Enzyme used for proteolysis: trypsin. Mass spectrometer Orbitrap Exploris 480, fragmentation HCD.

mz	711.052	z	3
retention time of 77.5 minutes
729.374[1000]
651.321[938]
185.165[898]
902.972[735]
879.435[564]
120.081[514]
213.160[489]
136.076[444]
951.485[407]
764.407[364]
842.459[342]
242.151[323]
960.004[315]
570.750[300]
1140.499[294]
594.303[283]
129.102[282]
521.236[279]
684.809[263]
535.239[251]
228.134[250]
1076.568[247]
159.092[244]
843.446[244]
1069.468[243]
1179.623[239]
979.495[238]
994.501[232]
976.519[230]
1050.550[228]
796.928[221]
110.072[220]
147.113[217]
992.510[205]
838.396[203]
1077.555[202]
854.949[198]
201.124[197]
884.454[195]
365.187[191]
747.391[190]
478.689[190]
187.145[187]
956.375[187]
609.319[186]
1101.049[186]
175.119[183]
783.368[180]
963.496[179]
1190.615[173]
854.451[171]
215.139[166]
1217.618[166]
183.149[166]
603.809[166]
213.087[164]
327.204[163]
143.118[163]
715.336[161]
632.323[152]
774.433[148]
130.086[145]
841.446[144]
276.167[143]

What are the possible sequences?
1. VINPDVGSGLSHLLPPAMSAR (prob. 0.99)

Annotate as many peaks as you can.
y7 729.374, a2 185.165, y18^2 902.972, b2 213.160, y19-NH3^2 951.485, b8-H2O 764.407, y8 842.459, y19^2 960.004, y11 1179.623, y16^2 796.928, immonium H 110.072, y17^2 13C 854.949, y7^2 365.187, y15^2 747.391, y1 175.119, y17^2 854.451, b3 327.204, y6 632.323

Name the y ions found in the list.
y1, y6, y7, y8, y11, y15, y16, y17, y18 and y19.

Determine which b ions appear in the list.
b2 and b3.